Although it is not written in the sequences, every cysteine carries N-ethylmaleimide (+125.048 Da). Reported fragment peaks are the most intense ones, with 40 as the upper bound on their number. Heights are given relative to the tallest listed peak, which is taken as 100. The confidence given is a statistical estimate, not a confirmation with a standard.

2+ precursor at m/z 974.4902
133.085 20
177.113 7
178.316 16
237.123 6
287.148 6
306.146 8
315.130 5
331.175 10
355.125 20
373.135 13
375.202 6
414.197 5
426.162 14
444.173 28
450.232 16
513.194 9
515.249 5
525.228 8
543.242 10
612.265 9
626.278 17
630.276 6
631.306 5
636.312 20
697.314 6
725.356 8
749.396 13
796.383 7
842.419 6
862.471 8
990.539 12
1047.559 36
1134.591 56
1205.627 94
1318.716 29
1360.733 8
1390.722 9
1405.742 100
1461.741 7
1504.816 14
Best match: EDQAVSIASGGALLWSSTR, near certain
Elemental formula: C83H134N24O30; Calculated mass: 1946.9698 Da; Precursor mass error: -2.0 ppm; Intensity explained: 77%; Order not shown by the fragments: E1-Q3, G11-A12, S16-R19
Ion assignments: 315.13 is int DQA, 355.13 is b3-H2O, 373.14 is b3, 414.20 is int DQAV, 426.16 is b4-H2O, 444.17 is b4, 450.23 is y4, 515.25 is a5, 525.23 is b5-H2O, 543.24 is b5, 612.27 is b6-H2O, 630.28 is b6, 636.31 is y5, 749.40 is y6, 796.38 is b8-H2O, 862.47 is y7, 990.54 is y9, 1047.56 is y10, 1134.59 is y11, 1205.63 is y12, 1318.72 is y13, 1405.74 is y14, 1504.82 is y15

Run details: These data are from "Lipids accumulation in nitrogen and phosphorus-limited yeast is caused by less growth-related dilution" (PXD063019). The study's record names Yarrowia lipolytica and Rhodotorula toruloides. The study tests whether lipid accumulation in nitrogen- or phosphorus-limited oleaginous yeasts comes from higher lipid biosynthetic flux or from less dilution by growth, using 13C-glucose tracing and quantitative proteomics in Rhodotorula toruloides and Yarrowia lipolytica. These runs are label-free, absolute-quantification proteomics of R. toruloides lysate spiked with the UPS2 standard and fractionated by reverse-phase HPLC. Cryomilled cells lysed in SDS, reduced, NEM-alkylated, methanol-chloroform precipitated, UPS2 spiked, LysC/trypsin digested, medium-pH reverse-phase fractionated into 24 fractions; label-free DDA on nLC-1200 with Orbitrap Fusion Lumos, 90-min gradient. Experimental condition: strain: IFO0880; material: cells; method: label-free data-dependent acquisition, Orbitrap Fusion Lumos. The protease used was trypsin. Fragmentation was carried out by HCD.